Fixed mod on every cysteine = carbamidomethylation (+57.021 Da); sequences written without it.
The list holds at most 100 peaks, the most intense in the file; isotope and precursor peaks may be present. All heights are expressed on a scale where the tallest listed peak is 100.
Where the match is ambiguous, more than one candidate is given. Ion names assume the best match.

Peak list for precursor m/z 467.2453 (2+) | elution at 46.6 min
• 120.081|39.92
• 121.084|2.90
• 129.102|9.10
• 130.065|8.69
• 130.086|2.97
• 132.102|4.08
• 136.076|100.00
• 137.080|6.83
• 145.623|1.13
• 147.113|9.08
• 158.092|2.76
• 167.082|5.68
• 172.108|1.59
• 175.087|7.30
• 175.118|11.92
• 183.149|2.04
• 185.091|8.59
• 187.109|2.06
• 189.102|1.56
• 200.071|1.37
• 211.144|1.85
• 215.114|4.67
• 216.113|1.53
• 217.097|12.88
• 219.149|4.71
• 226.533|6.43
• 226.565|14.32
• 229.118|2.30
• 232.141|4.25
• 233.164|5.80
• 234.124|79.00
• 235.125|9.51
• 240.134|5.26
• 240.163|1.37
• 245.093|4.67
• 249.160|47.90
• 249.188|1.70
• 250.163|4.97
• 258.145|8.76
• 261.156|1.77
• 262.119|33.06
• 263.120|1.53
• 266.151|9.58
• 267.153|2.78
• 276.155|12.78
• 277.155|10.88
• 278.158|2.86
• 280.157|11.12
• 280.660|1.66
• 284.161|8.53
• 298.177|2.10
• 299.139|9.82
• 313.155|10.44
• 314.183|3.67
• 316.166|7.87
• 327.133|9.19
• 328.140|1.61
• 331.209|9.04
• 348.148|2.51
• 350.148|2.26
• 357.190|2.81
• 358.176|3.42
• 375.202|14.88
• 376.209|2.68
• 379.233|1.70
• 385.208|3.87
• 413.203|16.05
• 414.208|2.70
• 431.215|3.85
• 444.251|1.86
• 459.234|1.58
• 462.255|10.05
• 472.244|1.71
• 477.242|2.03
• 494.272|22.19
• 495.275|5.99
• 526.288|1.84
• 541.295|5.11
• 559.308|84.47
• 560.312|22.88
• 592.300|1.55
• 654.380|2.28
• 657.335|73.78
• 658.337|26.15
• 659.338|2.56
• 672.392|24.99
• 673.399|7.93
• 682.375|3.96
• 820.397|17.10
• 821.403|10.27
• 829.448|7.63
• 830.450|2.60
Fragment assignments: 175.118 is y1 +R, 232.141 is y2 +G, 331.209 is y3 +V, 494.272 is y4 +Y, 657.335 is y5 +Y, 820.397 is y6 +Y, 277.155 is b2 +LY, 158.092 is y1-NH3, 215.114 is y2-NH3, 314.183 is y3-NH3, 477.242 is y4-NH3, 249.160 is a2, 136.076 is imm(Y), 137.080 is imm(Y) M+1, 250.163 is a2 M+1, 278.158 is b2 M+1, 495.275 is y4 M+1, 658.337 is y5 M+1, 659.338 is y5 M+2, 821.403 is y6 M+1
Peptide matches:
- LYYYVGR [0.99]
Mods: none | Molecular formula: C46H64N10O11 | Monoisotopic mass: 932.4756 Da | Error: +0.5 ppm | Share of listed intensity explained: 37% | Cleavages seen: 6 of 6 | Neutral mass: 932.476 Da | Residues whose order the peaks leave open: none

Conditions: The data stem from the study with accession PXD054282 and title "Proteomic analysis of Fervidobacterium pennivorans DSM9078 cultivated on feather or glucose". Biological source: Fervidobacterium pennivorans DSM 9078. Recorded for this sample: strain: DSM 9078; genome: CP003260. The proteins underwent trypsin digestion. Source instrument: Orbitrap Exploris 480.